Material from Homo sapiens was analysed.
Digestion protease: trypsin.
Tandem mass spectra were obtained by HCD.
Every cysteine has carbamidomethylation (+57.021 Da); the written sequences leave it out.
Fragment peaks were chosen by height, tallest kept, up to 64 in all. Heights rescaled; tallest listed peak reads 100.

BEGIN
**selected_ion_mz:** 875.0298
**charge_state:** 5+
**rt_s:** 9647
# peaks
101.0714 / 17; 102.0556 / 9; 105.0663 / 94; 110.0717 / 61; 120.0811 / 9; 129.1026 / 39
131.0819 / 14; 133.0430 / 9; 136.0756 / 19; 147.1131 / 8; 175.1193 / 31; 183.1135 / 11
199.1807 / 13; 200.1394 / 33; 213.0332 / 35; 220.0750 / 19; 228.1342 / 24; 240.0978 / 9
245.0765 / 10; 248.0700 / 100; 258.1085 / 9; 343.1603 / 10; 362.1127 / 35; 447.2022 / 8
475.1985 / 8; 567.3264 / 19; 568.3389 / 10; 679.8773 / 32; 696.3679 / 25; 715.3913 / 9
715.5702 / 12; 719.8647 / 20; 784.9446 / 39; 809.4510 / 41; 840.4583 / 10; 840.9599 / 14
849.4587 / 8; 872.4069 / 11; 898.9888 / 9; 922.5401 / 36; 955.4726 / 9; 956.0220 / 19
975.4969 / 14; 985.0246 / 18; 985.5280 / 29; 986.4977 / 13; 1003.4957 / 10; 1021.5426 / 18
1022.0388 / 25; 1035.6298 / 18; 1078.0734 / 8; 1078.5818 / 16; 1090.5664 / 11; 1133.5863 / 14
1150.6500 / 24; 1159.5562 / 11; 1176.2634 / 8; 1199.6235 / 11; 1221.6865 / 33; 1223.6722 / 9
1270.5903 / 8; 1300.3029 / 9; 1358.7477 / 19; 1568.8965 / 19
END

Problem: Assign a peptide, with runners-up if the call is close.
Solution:
- SCNLDEQQELVERDDEKQLMNVEPIHADILLETYKR, 0.99

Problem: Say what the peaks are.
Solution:
248.07: b2
110.07: immonium H
809.45: y6
784.94: y13^2
922.54: y7
362.11: b3
200.14: int(NL-CO)
1221.69: y10
679.88: y11^2
175.12: y1
1022.04: y17^2 isotope
696.37: y5
1150.65: y9
228.13: int(NL)
136.08: immonium Y
220.08: a2
567.33: y4
956.02: y16^2
1568.90: y13
1358.75: y11
1035.63: y8
1021.54: y17^2
101.07: immonium Q
1078.58: y18^2 isotope
840.96: y14-NH3^2
840.46: y14-H2O^2
245.08: int(DE)
343.16: int(NLD)
258.11: int(EQ)
102.06: immonium E
133.04: immonium C(cam)
240.10: int(EQ-H2O)
447.20: a4
475.20: b4
849.46: y14^2
1078.07: y18^2

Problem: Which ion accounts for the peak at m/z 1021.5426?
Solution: The ion observed at m/z 1021.5426 is y17^2. It represents the last 17 residues (MNVEPIHADILLETYKR), charge 2+.

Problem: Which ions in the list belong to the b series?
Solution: b2, b3 and b4.

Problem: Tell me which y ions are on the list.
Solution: y1, y4, y5, y6, y7, y8, y9, y10, y11, y13, y14, y16, y17 and y18.

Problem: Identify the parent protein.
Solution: Receptor-type tyrosine-protein phosphatase C (PTPRC, P08575), residues 609 to 644.